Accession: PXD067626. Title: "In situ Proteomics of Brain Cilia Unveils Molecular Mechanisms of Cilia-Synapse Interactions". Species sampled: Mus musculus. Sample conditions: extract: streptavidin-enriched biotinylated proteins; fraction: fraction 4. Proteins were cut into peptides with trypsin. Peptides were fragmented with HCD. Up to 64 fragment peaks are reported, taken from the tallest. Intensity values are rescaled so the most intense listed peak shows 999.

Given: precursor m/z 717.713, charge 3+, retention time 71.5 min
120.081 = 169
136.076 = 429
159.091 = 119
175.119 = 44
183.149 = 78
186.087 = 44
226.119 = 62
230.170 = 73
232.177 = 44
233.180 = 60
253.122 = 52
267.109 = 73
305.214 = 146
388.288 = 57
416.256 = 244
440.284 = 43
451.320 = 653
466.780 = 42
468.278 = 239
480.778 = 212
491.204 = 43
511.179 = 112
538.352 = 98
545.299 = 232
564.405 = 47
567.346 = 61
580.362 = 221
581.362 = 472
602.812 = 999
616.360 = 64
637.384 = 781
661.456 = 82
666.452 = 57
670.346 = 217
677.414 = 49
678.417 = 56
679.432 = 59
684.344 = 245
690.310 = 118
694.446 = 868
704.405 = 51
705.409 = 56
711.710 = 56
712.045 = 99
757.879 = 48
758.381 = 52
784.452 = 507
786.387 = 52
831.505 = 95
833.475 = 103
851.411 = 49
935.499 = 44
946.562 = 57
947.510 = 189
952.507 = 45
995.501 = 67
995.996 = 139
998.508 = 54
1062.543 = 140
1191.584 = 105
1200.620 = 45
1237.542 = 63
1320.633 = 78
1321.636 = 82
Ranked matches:
- (tmtpro)-YLLHEEDYFGEK(tmtpro) [0.99]
Mods: a TMTpro tag on the N-terminus and a TMTpro tag on K12
Intensity explained: 77%
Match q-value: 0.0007
Protein: Dihydroxyacetone phosphate acyltransferase (Gnpat, P98192)
Peaks accounted for: y1 +K(tmtpro) 451.32; y2 +E 580.36; y3 +G 637.38; y4 +F 784.45; y5 +Y 947.51; y6 +D 1062.54; y7 +E 1191.58; y8 +E 1320.63; b1 +(tmtpro)-Y 468.28; b2 +L 581.36; b3 +L 694.45; b4 +H 831.51; b4(2+) 416.26; b5(2+) +E 480.78; b6(2+) +E 545.30; b7(2+) +D 602.81; b8(2+) +Y 684.34; b9(2+) +F 757.88; b10(2+) +G 786.39; a1 440.28; a3 666.45; precursor-H2O(3+) 711.71; int(HE) 267.11; int(HEED) 511.18; imm(F) 120.08; imm(Y) 136.08; intact tag 305.21; precursor-H2O(3+)+i 712.05; b9(2+)+i 758.38; y8+i 1321.64